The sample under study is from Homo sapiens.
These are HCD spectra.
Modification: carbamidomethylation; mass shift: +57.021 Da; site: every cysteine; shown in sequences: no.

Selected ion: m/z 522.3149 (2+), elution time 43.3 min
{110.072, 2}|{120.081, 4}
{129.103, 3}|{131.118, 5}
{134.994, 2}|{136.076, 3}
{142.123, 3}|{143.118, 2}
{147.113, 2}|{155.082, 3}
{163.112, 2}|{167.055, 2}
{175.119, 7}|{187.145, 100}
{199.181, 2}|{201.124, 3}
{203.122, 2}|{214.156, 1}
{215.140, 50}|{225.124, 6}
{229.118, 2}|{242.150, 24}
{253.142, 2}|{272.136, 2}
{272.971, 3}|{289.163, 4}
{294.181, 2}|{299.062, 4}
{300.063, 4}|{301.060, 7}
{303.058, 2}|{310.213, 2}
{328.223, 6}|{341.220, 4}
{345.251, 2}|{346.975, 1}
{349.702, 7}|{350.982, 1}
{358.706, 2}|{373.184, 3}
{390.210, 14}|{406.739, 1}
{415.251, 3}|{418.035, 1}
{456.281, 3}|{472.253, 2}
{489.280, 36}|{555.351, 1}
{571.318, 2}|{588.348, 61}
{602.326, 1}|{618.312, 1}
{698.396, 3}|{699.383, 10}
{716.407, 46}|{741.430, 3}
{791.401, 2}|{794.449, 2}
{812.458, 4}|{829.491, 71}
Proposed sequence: TILQVVTNR
Assignment confidence: 99%
Alternatives: none found
Molecular formula: C45H82N14O14 | Theoretical neutral mass: 1042.6135 Da | Precursor error: +1.7 ppm | Share of listed intensity explained: 85% | Cleavages seen: 7 of 8 | Observed mass: 1042.615 Da
Ions assigned:
175.119 y1
187.145 a2
201.124 internal VT
214.156 internal LQ-CO
215.140 b2
242.150 internal LQ
272.136 y2-NH3
289.163 y2
310.213 b3-H2O
328.223 b3
341.220 internal LQV
349.702 y6-H2O^2+
358.706 y6^2+
373.184 y3-NH3
390.210 y3
406.739 y7-NH3^2+
415.251 y7^2+
456.281 b4
472.253 y4-NH3
489.280 y4
555.351 b5
571.318 y5-NH3
588.348 y5
698.396 y6-H2O
699.383 y6-NH3
716.407 y6
812.458 y7-NH3
829.491 y7